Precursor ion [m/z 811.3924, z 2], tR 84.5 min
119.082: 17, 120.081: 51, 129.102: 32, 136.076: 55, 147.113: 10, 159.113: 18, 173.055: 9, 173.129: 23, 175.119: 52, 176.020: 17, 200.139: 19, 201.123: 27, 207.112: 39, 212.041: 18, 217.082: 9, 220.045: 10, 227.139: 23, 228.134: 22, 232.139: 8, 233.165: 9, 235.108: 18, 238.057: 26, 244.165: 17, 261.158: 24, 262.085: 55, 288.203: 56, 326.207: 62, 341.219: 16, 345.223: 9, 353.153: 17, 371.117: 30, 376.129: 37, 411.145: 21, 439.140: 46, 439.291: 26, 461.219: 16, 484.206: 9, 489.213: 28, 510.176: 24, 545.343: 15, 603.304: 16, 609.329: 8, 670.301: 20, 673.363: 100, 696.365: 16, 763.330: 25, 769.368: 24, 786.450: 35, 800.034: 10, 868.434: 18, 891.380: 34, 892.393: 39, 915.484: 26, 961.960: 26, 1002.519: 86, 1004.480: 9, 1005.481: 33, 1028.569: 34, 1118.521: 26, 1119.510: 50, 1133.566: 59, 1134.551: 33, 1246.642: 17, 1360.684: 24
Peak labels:
175.119,y1+
262.085,b2+
376.129,b3+
461.219,a4+
489.213,b4+
673.363,y7+
786.450,y8+
915.484,y9+
1002.519,y10+
1133.566,y11+
1246.642,y12+
1360.684,y13+
Peptide: TC(cam)NLMSELPSATAAR [0.90]
Elemental formula: C65H112N20O24S2
Calculated mass: 1620.7600 Da
Explained intensity: 30%
Bonds covered: 8 of 14
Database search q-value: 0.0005
Protein: Ras GTPase-activating protein 1 (NEMVEDRAFT_v1g190378, A7SJB4)
Order taken from the database: T1-C2, P9-A14

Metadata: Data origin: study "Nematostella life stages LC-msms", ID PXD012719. Organism of origin: Nematostella vectensis. Digestion was done with trypsin. MS instrument: Q Exactive | fragmentation: HCD.